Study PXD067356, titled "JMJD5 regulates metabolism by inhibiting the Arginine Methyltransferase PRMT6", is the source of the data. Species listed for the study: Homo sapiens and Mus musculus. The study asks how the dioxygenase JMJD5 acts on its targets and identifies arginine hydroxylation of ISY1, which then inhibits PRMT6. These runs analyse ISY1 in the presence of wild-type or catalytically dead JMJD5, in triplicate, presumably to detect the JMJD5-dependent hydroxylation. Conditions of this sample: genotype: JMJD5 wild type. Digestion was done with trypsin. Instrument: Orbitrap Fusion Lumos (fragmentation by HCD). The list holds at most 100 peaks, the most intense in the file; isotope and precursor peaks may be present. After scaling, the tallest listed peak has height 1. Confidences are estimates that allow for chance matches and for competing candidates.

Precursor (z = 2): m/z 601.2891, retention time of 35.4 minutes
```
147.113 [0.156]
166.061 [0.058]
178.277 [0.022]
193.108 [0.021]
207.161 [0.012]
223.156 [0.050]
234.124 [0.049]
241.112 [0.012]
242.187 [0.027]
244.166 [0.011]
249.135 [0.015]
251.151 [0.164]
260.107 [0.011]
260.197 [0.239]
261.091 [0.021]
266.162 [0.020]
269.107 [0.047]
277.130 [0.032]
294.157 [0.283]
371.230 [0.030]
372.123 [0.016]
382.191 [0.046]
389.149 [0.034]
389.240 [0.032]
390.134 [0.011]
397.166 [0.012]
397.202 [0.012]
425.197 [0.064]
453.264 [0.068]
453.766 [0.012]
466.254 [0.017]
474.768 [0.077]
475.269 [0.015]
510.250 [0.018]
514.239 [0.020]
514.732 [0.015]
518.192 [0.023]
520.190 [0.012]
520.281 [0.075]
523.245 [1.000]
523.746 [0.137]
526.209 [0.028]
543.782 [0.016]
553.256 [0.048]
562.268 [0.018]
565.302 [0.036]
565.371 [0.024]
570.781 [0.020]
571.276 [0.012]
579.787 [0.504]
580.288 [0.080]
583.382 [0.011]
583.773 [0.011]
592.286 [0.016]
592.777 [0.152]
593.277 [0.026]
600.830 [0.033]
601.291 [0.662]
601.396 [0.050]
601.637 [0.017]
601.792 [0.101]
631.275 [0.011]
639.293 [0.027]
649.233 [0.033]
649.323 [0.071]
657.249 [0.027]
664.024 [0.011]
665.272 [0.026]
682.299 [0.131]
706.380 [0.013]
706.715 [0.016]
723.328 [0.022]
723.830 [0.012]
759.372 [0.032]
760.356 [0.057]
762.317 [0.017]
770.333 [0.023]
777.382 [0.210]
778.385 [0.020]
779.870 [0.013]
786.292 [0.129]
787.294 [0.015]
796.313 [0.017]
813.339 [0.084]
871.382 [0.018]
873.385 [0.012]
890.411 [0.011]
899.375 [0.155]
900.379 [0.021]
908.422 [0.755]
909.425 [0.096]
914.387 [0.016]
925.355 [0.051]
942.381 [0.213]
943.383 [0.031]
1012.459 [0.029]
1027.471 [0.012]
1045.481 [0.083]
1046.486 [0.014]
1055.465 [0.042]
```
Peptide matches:
- [Carbamyl]-IHMQEMELK	probable, 90%
Elemental formula: C50H84N14O16S2 | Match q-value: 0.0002 | Neutral mass: 1200.564 Da | Residues whose order the peaks leave open: none
Fragment assignments:
ion	m/z
y1	147.113
int HM-CO	241.112
y2-H2O	242.187
int MQ	260.107
y2	260.197
int EM	261.091
a2	266.162
int HM	269.107
b4 2+	277.130
b2	294.157
y3-H2O	371.230
int EME-H2O	372.123
int MQE	389.149
y3	389.240
int EME	390.134
int HMQ	397.166
a3	397.202
b3	425.197
y8-H2O 2+	514.239
y8-NH3 2+	514.732
int QEME	518.192
int MQEM	520.190
y4	520.281
y8 2+	523.245
y8 2+ M+1	523.746
int HMQE	526.209
b4	553.256
parent-H2O 2+	592.286
parent-NH3 2+	592.777
parent-NH3 2+ M+1	593.277
parent 2+	601.291
parent 2+ M+1	601.792
y5	649.323
b5-NH3	665.272
b5	682.299
y6-H2O	759.372
y6-NH3	760.356
y6	777.382
y6 M+1	778.385
b6-NH3	796.313
b6	813.339
y7-H2O	890.411
y7	908.422
y7 M+1	909.425
a7	914.387
b7-NH3	925.355
b7	942.381
b7 M+1	943.383
y8-H2O	1027.471
y8	1045.481
y8 M+1	1046.486
b8	1055.465